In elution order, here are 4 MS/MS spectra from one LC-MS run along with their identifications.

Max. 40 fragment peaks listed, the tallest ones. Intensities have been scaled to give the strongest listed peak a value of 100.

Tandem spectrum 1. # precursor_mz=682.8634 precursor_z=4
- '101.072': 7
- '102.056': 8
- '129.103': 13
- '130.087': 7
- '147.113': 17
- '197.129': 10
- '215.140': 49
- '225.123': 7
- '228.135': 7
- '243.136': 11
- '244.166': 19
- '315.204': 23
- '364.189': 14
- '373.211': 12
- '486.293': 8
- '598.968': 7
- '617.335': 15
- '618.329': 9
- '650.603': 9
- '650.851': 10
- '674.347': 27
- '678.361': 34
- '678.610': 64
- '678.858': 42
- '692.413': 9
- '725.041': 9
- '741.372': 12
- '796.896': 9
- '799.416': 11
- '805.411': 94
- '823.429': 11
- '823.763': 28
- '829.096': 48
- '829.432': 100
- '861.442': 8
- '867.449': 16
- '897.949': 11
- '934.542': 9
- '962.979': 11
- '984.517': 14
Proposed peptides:
1. ELPRPVLEGQQSERTPNNRPDAPK | 0.90
Annotation: y1+ 147.113, y2+ 244.166, y3+ 315.204, y13++ 741.372, y14++ 805.411, y16++ 897.949, y16+++ 598.968, y22+++ 829.432, y23++++ 650.603, b2+ 243.136, b6+ 692.413, b8+ 934.542, b22+++ 829.096, b23+++ 861.442, y1-H2O+ 129.103, y1-NH3+ 130.087, y14-NH3++ 796.896, b2-H2O+ 225.123, a1+ 102.056, a2+ 215.140, precursor-H2O++++ 678.361, precursor-NH3++++ 678.610, internal PV 197.129, immonium Q 101.072, y23++++ iso1 650.851, precursor-NH3++++ iso1 678.858

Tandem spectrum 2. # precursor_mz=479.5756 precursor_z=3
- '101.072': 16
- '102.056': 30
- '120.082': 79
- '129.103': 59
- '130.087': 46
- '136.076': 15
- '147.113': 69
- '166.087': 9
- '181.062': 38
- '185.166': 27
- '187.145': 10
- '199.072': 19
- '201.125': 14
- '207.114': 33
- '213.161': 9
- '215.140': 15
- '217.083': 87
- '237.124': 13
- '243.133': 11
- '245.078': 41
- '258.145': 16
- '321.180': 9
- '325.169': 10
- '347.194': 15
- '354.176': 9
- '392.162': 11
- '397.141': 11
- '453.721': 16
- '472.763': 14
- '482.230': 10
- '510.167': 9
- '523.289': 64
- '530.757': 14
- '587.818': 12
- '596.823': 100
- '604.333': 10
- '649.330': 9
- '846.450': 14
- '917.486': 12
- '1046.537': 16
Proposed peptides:
1. DEFTQRIAEAEK | 0.90
Annotation: y1+ 147.113, y3+ 347.194, y8++ 472.763, y9++ 523.289, y10++ 596.823, b2+ 245.078, y1-H2O+ 129.103, y1-NH3+ 130.087, y2-H2O+ 258.145, y10-H2O++ 587.818, a2+ 217.083, immonium Q 101.072, immonium E 102.056, immonium F 120.082

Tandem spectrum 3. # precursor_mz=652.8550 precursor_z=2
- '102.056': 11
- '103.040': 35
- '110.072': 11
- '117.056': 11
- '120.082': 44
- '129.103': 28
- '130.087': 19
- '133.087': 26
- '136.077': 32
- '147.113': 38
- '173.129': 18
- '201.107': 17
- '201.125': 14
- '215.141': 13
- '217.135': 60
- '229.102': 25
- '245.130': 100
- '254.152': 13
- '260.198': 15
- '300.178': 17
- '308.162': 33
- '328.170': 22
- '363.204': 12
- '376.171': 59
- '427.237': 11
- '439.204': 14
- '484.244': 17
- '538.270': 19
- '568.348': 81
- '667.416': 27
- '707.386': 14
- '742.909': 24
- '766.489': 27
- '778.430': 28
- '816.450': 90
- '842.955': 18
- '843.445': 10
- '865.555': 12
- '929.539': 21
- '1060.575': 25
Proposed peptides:
1. PFMLPSLADVSK | 0.90
Annotation: y1+ 147.113, y8+ 816.450, y9+ 929.539, y10+ 1060.575, b2+ 245.130, b3+ 376.171, y1-H2O+ 129.103, y1-NH3+ 130.087, a2+ 217.135, internal SL-CO 173.129, internal SL 201.125, internal PSLAD 484.244, immonium F 120.082

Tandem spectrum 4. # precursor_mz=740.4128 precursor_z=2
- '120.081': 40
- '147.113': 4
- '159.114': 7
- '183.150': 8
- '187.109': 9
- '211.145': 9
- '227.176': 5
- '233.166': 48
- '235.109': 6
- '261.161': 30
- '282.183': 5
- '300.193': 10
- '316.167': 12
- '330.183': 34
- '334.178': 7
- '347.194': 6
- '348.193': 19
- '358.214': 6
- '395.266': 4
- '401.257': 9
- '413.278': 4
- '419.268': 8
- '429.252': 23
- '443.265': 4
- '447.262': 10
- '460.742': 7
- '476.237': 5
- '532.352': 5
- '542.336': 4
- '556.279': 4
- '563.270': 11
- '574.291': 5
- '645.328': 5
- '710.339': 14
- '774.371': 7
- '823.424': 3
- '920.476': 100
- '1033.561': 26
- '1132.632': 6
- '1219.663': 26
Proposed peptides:
1. LFSVLPIFSEAEK | 0.99
Annotation: y1+ 147.113, y3+ 347.194, y4+ 476.237, y5+ 563.270, y6+ 710.339, y7+ 823.424, y8+ 920.476, y8++ 460.742, y9+ 1033.561, y10+ 1132.632, y11+ 1219.663, b2+ 261.161, b3+ 348.193, b4+ 447.262, b3-H2O+ 330.183, b4-H2O+ 429.252, b5-H2O+ 542.336, a2+ 233.166, a4+ 419.268, internal SV-CO 159.114, internal LP-CO 183.150, internal SV 187.109, internal LP 211.145, internal FS 235.109, internal SVL-H2O 282.183, internal SVL 300.193, internal FSV-H2O 316.167, internal FSV 334.178, internal PIF 358.214, internal PIFSE 574.291, internal PIFSEA 645.328, immonium F 120.081

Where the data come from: Sample: Homo sapiens. Experimental condition: method: Q Exactive, LC-MS/MS. For digestion, trypsin was used. Ions fragmented via HCD.